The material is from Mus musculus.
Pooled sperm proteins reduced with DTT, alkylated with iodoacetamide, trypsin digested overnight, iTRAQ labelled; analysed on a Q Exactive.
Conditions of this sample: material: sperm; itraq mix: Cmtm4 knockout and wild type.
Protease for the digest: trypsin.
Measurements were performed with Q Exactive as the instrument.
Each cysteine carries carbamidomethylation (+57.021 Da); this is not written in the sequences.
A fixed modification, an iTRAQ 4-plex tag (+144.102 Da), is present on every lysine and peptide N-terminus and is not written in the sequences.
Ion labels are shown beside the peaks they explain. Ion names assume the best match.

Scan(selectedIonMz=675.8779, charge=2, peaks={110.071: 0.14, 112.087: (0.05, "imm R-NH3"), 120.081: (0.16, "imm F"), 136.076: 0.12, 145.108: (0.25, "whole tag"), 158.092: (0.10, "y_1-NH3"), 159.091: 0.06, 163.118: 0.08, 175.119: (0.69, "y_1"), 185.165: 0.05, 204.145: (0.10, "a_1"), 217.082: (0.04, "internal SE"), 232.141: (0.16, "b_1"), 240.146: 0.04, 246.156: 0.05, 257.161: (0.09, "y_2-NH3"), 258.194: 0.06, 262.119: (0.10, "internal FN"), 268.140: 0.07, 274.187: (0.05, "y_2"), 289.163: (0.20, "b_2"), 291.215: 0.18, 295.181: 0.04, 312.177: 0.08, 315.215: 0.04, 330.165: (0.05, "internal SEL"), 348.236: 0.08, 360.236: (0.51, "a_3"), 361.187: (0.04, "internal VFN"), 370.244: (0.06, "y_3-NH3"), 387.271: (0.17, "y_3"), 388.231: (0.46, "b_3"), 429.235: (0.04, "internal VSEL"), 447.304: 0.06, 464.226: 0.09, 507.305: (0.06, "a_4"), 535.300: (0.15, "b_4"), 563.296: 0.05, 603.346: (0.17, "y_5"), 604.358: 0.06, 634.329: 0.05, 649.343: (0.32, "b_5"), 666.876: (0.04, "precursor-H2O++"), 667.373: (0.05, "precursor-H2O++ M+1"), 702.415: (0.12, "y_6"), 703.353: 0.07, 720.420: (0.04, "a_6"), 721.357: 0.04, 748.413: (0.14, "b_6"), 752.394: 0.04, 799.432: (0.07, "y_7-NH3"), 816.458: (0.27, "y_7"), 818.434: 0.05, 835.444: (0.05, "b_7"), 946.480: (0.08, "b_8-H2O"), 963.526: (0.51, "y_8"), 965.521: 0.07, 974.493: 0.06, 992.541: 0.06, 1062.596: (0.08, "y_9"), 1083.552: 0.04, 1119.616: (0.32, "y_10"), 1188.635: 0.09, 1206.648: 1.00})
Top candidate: SGVFNVSELVR [high]
Mods: only the fixed ones
Monoisotopic mass: 1349.7425 Da
Matched intensity: 67%
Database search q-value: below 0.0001
Measured neutral mass: 1349.741 Da
Residues the ladder does not order: none